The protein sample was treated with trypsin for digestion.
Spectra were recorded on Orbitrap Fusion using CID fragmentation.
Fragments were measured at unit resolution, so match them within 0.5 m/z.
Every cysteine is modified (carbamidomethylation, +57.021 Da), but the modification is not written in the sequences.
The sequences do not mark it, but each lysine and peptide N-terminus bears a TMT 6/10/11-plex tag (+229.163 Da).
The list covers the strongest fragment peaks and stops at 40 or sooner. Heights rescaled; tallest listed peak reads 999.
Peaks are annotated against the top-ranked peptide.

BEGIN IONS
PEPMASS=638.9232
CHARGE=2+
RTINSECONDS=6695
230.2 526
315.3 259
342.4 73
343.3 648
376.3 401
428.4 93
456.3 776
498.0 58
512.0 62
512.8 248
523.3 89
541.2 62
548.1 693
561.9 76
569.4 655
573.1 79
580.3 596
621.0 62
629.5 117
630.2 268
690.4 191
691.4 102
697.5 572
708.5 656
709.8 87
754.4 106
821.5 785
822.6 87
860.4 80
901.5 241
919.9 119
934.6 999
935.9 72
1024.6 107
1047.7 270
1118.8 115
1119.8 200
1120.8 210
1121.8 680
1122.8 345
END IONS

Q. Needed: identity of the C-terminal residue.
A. K, lysine.

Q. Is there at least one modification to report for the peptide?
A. No reportable modification.

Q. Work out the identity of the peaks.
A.
m/z 315.3: a1
m/z 343.3: b1
m/z 376.3: y1
m/z 428.4: a2
m/z 456.3: b2
m/z 523.3: y2
m/z 569.4: b3
m/z 580.3: y3
m/z 630.2: precursor-H2O^2+
m/z 690.4: y4-H2O
m/z 697.5: b4
m/z 708.5: y4
m/z 754.4: b5
m/z 821.5: y5
m/z 822.6: y5 isotope
m/z 901.5: b6
m/z 934.6: y6

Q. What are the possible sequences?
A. IIIQGFK
ID confidence: 99%

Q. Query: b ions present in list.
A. b1, b2, b3, b4, b5 and b6.

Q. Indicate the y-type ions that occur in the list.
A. y1, y2, y3, y4, y5 and y6.

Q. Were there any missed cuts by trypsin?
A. The peptide contains none.

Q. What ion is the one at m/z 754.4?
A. m/z 754.4, ion b5, the first 5 residues (IIIQG), charge 1+.